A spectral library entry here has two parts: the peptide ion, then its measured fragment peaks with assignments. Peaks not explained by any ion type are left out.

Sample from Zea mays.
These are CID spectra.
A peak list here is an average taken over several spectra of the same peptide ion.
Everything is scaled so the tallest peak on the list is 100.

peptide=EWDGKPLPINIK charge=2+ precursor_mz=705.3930
260.192 | 4 y2
288.129 | 9 a2
298.113 | 9 b2-H2O
301.145 | 8 DGK internal
316.123 | 5 b2
325.181 | 6 PIN internal
374.233 | 8 y3
413.138 | 10 b3-H2O
431.149 | 7 b3
470.159 | 5 b4-H2O
487.223 | 4 WDGK internal
488.169 | 6 b4
490.310 | 5 y9(2+)
535.314 | 4 PLPIN internal
547.823 | 10 y10(2+)
575.788 | 5 b10(2+)
584.368 | 35 y5
598.251 | 8 b5-H2O
616.263 | 13 b5
640.862 | 10 y11(2+)
648.398 | 7 PLPINI internal
696.377 | 51 parent-H2O(2+)
697.453 | 4 y6
777.477 | 4 y7-NH3
794.502 | 100 y7
808.386 | 11 b7-H2O
826.396 | 12 b7
905.431 | 8 b8-H2O
922.595 | 6 y8
979.617 | 14 y9
1018.516 | 4 b9-H2O
1036.531 | 6 b9
1094.643 | 13 y10
1132.566 | 3 b10-H2O
1150.573 | 7 b10
1263.658 | 3 b11
Conf.: 99%

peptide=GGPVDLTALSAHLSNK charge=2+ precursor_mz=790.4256
261.154 | 16 y2
312.150 | 17 PVD internal
348.183 | 18 y3
408.178 | 15 b5-H2O
426.194 | 34 b5
461.262 | 20 y4
511.281 | 30 a6
539.277 | 29 b6
598.323 | 29 y5
622.315 | 34 b7-H2O
640.319 | 32 b7
669.358 | 23 y6
693.352 | 19 b8-H2O
711.357 | 24 b8
733.394 | 46 y14(2+)
756.391 | 78 y7
781.415 | 32 parent-H2O(2+)
806.431 | 19 b9-H2O
824.440 | 14 b9
869.471 | 75 y8
922.494 | 12 y9-H2O
923.477 | 17 y9-NH3
940.509 | 65 y9
1041.558 | 100 y10
1154.642 | 38 y11
1155.629 | 22 y11 M+1
1232.645 | 10 b13
1269.653 | 21 y12
Conf.: 99%

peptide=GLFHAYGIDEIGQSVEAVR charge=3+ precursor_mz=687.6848
394.719 | 5 y7(2+)
455.236 | 14 b4
469.248 | 5 LFHA internal
471.253 | 7 y9-NH3(2+)
474.258 | 18 y4
526.271 | 7 b5
552.250 | 22 b10(2+)
573.326 | 17 y5
601.802 | 5 y11(2+)
643.333 | 10 y6-NH3
658.326 | 5 y12(2+)
660.355 | 49 y6
682.006 | 10 parent-NH3(3+)
692.326 | 9 b13-H2O(2+)
746.349 | 15 b7
770.416 | 5 y7-H2O
788.411 | 16 y7
828.422 | 21 y8-NH3
841.425 | 10 b8-H2O
845.437 | 100 y8
859.428 | 26 b8
958.521 | 12 y9
974.461 | 22 b9
1075.502 | 7 a10
1103.495 | 32 b10
1104.506 | 38 b10 M+1
1216.593 | 5 b11
Conf.: 99%

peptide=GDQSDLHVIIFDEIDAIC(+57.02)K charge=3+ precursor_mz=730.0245
307.138 | 17 y2
392.139 | 13 FDE internal
420.221 | 14 y3
483.231 | 18 b9(2+)
491.256 | 23 y4
539.771 | 20 b10(2+)
555.751 | 27 y9(2+)
606.282 | 100 y5
612.293 | 12 y10(2+)
613.304 | 20 b11(2+)
662.311 | 10 b12-NH3(2+)
670.819 | 14 b12(2+)
719.365 | 67 y6
724.010 | 10 parent-H2O(3+)
735.338 | 23 b13(2+)
753.308 | 14 b7
848.406 | 52 y7
852.374 | 39 b8
900.951 | 11 y15(2+)
944.467 | 34 y16(2+)
947.446 | 9 b9-H2O
963.433 | 80 y8
965.453 | 85 b9
999.982 | 9 y17-NH3(2+)
1008.495 | 18 y17(2+)
1078.537 | 52 b10
1110.499 | 50 y9
1223.583 | 14 y10
Conf.: 99%